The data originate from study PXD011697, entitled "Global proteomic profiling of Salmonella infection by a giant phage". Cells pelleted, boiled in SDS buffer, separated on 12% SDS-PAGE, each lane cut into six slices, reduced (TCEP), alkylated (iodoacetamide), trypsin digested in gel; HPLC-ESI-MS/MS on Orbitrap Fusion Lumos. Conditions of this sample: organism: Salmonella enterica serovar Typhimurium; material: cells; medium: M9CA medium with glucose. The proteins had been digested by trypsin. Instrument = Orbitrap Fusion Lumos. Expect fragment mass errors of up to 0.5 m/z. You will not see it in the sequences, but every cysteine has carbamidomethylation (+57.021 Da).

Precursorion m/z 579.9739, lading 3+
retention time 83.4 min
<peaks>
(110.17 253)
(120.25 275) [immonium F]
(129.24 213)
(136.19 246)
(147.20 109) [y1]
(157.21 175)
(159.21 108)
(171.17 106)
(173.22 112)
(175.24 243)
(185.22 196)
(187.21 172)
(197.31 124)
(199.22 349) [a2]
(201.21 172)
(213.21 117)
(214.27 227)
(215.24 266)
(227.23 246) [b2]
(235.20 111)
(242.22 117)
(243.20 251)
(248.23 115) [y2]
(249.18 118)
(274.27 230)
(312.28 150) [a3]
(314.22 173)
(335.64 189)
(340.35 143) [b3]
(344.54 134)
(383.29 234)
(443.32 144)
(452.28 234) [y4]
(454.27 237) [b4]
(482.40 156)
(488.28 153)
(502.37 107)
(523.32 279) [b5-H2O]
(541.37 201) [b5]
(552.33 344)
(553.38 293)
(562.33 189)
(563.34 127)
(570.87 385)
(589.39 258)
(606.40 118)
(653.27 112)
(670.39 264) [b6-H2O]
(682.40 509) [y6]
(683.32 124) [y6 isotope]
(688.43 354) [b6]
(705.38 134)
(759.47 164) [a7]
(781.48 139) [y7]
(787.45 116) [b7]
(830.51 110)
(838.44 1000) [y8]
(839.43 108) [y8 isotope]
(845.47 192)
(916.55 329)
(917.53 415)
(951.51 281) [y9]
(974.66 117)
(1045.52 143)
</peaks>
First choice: (ac)-ALLNSM(ox)VIGVTEGFTK (probable)
Elemental formula: C77H128N18O25S
Error: -1.2 ppm
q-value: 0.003
Measured neutral mass: 1736.900 Da
Order not fixed by the main ion series: A1-L2, T11-E12, G13-F14